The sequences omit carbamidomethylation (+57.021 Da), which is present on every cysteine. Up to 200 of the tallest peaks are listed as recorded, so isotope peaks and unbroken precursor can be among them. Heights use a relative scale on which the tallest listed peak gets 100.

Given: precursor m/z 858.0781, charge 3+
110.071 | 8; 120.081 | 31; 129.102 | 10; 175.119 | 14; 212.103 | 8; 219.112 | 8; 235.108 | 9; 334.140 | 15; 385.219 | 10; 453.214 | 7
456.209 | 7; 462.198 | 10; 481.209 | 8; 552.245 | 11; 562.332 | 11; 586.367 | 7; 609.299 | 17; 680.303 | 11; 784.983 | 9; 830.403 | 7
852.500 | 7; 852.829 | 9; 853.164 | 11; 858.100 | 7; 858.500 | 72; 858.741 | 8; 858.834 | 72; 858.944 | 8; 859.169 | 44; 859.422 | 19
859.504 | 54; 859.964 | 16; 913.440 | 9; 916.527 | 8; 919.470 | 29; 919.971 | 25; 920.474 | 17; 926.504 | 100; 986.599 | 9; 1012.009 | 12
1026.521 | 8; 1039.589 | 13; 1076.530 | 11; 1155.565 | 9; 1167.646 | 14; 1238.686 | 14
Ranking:
1. FSGEEGQPSAAEVKEIFGEIEYR | 0.90
Modified residues: none | Explained intensity: 25% | Cleavages seen: 8 of 22 | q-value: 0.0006
Explained peaks:
* 175.119 = y1
* 913.440 = y7
* 1026.521 = y8
* 1155.565 = y9
* 919.470 = y16(2+)
* 1012.009 = y18(2+)
* 1076.530 = y19(2+)
* 235.108 = b2
* 830.403 = b16(2+)
* 334.140 = int FGE
* 456.209 = int PSAAE
* 120.081 = immonium F
* 919.971 = y16(2+)+i
* 920.474 = y16(2+)+2i

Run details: The sample: material: biological traces on historical clothing; extract: SDS-PAGE single band, trypsin digest. Protease used: trypsin. The data come from Orbitrap Astral.